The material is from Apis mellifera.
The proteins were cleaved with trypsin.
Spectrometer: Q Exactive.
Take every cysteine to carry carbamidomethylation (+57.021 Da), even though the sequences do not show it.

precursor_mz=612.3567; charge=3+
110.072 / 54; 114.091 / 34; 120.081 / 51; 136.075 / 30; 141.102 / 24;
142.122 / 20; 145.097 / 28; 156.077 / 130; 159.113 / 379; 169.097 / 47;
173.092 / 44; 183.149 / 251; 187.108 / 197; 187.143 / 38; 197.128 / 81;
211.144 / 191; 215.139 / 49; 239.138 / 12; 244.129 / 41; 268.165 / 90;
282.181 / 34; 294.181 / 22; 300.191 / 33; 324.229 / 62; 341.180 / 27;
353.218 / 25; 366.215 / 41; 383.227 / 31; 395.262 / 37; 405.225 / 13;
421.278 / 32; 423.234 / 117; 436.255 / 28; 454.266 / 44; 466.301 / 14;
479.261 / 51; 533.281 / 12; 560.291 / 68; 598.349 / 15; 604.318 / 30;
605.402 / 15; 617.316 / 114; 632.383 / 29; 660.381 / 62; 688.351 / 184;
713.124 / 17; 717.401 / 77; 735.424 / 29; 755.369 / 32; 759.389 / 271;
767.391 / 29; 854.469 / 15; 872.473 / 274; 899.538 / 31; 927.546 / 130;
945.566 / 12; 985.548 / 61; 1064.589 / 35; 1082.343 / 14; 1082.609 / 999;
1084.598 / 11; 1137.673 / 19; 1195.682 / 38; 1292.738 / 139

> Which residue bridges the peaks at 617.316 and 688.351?
The difference is 71.035, which corresponds to alanine (A), residue mass 71.037.

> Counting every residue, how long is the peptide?
19 residues.

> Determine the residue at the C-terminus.
That is histidine (H).

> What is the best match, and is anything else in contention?
  SVLTAAPLPLLAAGHGPLH (almost certain)

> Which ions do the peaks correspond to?
mz,ion
156.077,y(1)
366.215,y(3)
423.234,y(4)
560.291,y(5)
617.316,y(6)
688.351,y(7)
759.389,y(8)
872.473,y(9)
985.548,y(10)
1082.609,y(11)
1195.682,y(12)
598.349,y(12)++
1292.738,y(13)
187.108,b(2)
300.191,b(3)
735.424,b(16)++
405.225,y(4)-H2O
169.097,b(2)-H2O
282.181,b(3)-H2O
383.227,b(4)-H2O
454.266,b(5)-H2O
945.566,b(10)-H2O
159.113,a(2)
145.097,int. TA-CO
173.092,int. TA
183.149,int. PL-CO
187.143,int. LT-CO
197.128,int. LT-H2O
211.144,int. PL
215.139,int. LT
244.129,int. TAA
268.165,int. GPL
324.229,int. LPL
341.180,int. TAAP
353.218,int. AAPL
395.262,int. PLLA
421.278,int. PLPL
466.301,int. PLLAA
605.402,int. PLPLLA
110.072,immonium H